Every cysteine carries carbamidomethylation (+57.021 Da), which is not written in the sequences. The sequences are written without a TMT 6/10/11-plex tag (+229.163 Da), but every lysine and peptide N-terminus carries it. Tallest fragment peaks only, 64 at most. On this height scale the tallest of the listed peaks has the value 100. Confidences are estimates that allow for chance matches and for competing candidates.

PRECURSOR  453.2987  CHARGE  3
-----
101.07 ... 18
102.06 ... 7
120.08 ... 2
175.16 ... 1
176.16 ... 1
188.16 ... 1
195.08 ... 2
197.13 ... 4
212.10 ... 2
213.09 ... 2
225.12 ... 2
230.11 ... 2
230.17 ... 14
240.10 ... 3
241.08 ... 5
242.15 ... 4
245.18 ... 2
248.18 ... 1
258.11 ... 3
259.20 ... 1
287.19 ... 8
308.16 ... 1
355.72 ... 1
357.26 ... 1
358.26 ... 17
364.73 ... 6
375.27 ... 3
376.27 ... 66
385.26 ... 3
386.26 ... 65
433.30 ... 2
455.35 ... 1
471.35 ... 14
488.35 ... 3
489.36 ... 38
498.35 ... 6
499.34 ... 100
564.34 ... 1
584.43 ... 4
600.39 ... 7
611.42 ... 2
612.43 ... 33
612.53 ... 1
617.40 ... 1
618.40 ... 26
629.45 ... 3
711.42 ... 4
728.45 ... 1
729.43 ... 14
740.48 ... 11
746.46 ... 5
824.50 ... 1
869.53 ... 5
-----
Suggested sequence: GVILQELK [confident]
Precursor error: -0.3 ppm
Explained intensity: 89%
What each peak is: 376.27 is y1, 489.36 is y2, 245.18 is y2++, 618.40 is y3, 746.46 is y4, 287.19 is b1, 386.26 is b2, 499.34 is b3, 612.43 is b4, 740.48 is b5, 869.53 is b6, 600.39 is y3-H2O, 728.45 is y4-H2O, 729.43 is y4-NH3, 364.73 is y4-H2O++, 259.20 is a1, 358.26 is a2, 471.35 is a3, 584.43 is a4, 230.11 is internal QE-CO, 240.10 is internal QE-H2O, 242.15 is internal LQ, 258.11 is internal QE, 101.07 is imm. Q, 102.06 is imm. E, 230.17 is intact tag

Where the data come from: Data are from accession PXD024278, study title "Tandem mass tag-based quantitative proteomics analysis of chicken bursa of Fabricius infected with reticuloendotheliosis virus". This one is from Gallus gallus. Conditions of this sample: strain: specific-pathogen-free chicken; material: bursa of Fabricius; fraction: 8. The digest was prepared with trypsin. The spectra come from Q Exactive Plus, and fragmentation was by HCD.